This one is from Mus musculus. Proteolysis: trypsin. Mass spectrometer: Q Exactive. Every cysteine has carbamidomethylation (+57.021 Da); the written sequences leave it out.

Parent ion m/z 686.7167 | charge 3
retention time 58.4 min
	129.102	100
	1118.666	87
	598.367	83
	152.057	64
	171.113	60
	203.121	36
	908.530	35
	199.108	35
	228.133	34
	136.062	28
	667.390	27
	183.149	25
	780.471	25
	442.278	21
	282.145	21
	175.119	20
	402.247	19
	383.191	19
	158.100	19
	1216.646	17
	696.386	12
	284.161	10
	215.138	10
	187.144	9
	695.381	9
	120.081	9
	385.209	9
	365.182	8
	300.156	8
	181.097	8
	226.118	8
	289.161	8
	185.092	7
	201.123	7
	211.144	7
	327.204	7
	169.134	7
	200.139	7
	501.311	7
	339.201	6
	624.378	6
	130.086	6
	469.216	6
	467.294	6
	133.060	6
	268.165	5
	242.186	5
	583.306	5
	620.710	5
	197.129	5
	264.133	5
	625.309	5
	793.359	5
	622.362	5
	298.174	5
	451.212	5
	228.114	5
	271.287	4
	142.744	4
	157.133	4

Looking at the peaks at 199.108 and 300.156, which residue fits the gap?
With a residue mass of 101.048, threonine (T) matches the gap of 101.048.

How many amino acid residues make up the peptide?
Residues: 19.

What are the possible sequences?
{"TPTTLSIKPLGAIS[Phospho]PVLNR": "99%"}

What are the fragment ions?
int. PV-CO	169.134
a2	171.113
y1	175.119
b2-H2O	181.097
int. PL-CO	183.149
int. TL-CO	187.144
int. PV	197.129
b2	199.108
int. LN-CO	200.139
int. LS	201.123
int. PL	211.144
int. TL	215.138
int. LN	228.133
int. IK	242.186
int. PLG	268.165
b3-H2O	282.145
y2	289.161
b3	300.156
int. VLN	327.204
int. PLGA	339.201
y6++	383.191
y3	402.247
y4	501.311
b6-H2O	583.306
y5	598.367
y6-H3PO4	667.390
b7-H2O	696.386
y7-H3PO4	780.471
y9-H3PO4	908.530
y11-H3PO4	1118.666
y11	1216.646

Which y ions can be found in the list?
y1, y2, y3, y4, y5, y6 and y11.